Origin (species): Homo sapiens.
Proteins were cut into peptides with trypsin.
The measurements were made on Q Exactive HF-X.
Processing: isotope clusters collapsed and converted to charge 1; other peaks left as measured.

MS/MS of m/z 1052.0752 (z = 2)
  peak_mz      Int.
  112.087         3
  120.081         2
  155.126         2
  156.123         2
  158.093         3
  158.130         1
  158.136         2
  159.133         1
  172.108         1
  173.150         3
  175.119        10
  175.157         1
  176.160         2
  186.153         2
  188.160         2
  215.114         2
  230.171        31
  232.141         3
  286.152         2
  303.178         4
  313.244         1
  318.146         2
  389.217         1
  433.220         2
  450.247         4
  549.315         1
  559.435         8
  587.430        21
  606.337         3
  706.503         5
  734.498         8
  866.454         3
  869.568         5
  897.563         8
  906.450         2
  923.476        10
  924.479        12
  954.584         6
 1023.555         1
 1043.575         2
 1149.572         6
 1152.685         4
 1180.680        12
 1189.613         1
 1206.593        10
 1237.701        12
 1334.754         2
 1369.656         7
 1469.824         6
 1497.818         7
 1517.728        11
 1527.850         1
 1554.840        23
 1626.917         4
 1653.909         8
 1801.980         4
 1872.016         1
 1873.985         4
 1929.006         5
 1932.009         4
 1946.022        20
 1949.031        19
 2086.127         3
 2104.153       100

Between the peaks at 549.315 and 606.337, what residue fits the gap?
The difference is 57.022, which corresponds to glycine (G), residue mass 57.021.

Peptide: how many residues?
It contains 15 residues.

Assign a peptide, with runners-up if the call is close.
(+229.16)-K(+229.16)FYGPEGPYGVFAGR - confident, 99%

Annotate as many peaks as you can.
112.087: imm(R-NH3) | 120.081: imm(F) | 158.093: y1-NH3 | 175.119: y1 | 215.114: y2-NH3 | 230.171: intact tag | 232.141: y2 | 286.152: y3-NH3 | 303.178: y3 | 318.146: int YGP | 433.220: y4-NH3 | 450.247: y4 | 549.315: y5 | 559.435: a1 | 587.430: b1 | 606.337: y6 | 706.503: a2 | 734.498: b2 | 866.454: y8 | 869.568: a3 | 897.563: b3 | 906.450: y9-NH3 | 923.476: y9 | 954.584: b4 | 1149.572: y11 | 1152.685: a6 | 1180.680: b6 | 1206.593: y12 | 1237.701: b7 | 1334.754: b8 | 1369.656: y13 | 1469.824: a9 | 1497.818: b9 | 1554.840: b10 | 1653.909: b11 | 1872.016: b13

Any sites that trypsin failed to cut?
Missed cleavage count: 1; located after K1.

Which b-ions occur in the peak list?
b1, b2, b3, b4, b6, b7, b8, b9, b10, b11 and b13.

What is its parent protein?
Membrane-associated progesterone receptor component 1 (PGRMC1, O00264), residues 105 to 119.